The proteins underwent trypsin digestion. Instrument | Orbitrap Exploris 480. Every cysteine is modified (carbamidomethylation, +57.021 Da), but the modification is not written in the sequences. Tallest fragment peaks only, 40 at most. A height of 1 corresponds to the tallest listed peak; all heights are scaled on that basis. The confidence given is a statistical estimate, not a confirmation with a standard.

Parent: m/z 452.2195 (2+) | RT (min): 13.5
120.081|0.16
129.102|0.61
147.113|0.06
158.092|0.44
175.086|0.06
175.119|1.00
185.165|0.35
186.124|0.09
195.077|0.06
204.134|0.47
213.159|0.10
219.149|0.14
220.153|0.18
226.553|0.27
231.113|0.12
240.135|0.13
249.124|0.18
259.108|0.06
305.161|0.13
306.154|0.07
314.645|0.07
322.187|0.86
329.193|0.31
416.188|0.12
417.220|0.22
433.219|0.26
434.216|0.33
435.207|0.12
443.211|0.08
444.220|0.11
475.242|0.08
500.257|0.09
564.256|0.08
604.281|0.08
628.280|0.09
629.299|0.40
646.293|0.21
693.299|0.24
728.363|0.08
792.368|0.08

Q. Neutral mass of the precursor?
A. 902.424 Da, found by subtracting 1.00728 from the m/z and multiplying the difference by 2.

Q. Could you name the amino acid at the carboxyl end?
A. It is arginine (R).

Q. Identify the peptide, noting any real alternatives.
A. EAVEHYR, very likely, 95%

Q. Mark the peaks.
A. 158.092 is y1-NH3, 175.119 is y1, 443.211 is p-H2O 2+, 475.242 is y3, 604.281 is y4

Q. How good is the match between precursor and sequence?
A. Referenced to the computed m/z of 452.2196, the error is -0.2 ppm.

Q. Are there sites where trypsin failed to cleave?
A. Missed cleavages: none.